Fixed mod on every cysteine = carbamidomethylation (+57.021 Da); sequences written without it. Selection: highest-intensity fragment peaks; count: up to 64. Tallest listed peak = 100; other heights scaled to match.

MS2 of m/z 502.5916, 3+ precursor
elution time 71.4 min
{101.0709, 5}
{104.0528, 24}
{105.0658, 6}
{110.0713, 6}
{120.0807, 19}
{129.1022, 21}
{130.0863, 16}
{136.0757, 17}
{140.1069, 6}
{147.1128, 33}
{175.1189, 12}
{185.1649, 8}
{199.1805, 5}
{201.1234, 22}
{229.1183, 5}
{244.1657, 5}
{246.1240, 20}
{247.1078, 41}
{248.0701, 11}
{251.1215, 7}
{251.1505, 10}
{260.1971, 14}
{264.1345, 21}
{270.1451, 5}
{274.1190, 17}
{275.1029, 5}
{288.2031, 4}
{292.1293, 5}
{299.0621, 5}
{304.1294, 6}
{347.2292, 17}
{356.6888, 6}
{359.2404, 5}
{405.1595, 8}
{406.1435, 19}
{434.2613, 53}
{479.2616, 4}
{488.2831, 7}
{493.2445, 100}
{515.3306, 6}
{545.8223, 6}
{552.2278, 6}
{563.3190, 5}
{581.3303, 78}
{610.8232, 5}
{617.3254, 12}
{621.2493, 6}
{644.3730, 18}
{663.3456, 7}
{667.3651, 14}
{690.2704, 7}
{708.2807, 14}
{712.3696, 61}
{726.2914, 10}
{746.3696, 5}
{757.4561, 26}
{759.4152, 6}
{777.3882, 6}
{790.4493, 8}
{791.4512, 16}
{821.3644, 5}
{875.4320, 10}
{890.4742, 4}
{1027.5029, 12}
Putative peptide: DLLHPSPEEEK(prop)R, 0.40; else none of these, 0.60
Annotation: [(175.1189, "y1"), (359.2404, "y2"), (488.2831, "y3"), (617.3254, "y4"), (746.3696, "y5"), (1027.5029, "y8"), (229.1183, "b2"), (479.2616, "b4"), (663.3456, "b6"), (201.1234, "a2"), (110.0713, "imm(H)")]

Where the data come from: Species listed for the study: Escherichia coli and Homo sapiens. The enzyme used for digestion was trypsin. Fragmentation by HCD; spectra measured on Orbitrap Eclipse.